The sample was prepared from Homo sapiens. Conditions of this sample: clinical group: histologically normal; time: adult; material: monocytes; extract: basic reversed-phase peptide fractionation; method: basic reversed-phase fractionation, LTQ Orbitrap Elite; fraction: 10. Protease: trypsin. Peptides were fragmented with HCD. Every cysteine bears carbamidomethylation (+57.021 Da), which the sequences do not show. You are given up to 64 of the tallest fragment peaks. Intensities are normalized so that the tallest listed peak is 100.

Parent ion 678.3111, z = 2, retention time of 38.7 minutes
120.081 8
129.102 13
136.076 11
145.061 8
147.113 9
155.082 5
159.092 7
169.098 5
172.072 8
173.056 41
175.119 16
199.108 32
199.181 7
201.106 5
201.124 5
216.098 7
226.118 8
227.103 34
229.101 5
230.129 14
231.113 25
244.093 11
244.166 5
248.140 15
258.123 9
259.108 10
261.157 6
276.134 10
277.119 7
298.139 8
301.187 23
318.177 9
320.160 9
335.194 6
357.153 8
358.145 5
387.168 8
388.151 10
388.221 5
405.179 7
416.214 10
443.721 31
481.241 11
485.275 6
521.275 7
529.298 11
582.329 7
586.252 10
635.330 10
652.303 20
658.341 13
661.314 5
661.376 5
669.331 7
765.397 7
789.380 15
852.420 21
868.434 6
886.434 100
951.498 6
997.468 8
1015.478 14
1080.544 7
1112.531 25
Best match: [+43.0058]-EAPEPMELDGPK [high, 99%]
PTMs: carbamylation on the N-terminus
Matched intensity: 56%
Backbone bonds with an ion: 11 of 11
Source protein: Signal transducer and activator of transcription 1-alpha/beta (STAT1, P42224)
Position in protein: 686-697
Observed mass: 1354.608 Da
Peaks accounted for:
m/z 147.11: y1 +K
m/z 244.17: y2 +P
m/z 301.19: y3 +G
m/z 416.21: y4 +D
m/z 529.30: y5 +L
m/z 658.34: y6 +E
m/z 789.38: y7 +M
m/z 886.43: y8 +P
m/z 443.72: y8++
m/z 1015.48: y9 +E
m/z 1112.53: y10 +P
m/z 173.06: b1 +[+43.0058]-E
m/z 244.09: b2 +A
m/z 129.10: y1-H2O
m/z 997.47: y9-H2O
m/z 145.06: a1
m/z 216.10: a2
m/z 155.08: int(GP)
m/z 169.10: int(AP)
m/z 199.11: int(PE-CO)
m/z 201.11: int(PM-CO)
m/z 227.10: int(PE)
m/z 229.10: int(PM)
m/z 298.14: int(APE)
m/z 358.15: int(EPM)
m/z 586.25: int(PMELD)